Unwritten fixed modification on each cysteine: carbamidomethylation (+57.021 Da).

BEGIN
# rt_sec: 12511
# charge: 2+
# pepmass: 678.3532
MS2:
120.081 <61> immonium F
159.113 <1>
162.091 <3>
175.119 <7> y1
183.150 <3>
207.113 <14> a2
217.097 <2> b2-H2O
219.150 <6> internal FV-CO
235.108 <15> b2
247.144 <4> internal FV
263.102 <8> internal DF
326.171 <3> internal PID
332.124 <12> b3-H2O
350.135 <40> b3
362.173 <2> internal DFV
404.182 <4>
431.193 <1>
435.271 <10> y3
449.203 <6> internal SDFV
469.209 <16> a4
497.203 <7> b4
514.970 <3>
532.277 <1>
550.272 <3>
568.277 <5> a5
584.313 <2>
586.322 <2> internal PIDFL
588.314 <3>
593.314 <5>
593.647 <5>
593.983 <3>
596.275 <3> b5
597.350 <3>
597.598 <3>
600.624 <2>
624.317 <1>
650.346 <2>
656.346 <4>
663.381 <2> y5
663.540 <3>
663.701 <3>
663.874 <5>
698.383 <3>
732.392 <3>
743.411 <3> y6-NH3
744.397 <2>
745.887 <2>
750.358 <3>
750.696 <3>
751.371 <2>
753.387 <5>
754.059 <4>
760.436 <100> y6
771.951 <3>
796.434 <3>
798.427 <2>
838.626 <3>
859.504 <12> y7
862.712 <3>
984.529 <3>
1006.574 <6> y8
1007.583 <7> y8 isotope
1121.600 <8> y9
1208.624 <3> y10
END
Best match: FSDFVPIDFLR (0.99)
Molecular formula: C66H94N14O17
Error: -0.2 ppm
Bond coverage: 8 of 10
Precursor neutral mass: 1354.692 Da
Residues whose order the peaks leave open: I7-D8, F9-L10

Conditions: Sample conditions: organism: Thalassiosira pseudonana; strain: CCMP1335; material: whole cells; treatment: zinc added (no cobalt); time: log phase; medium: EDTA-buffered trace metal seawater medium. Enzyme: trypsin. The mass spectrometer was Q Exactive.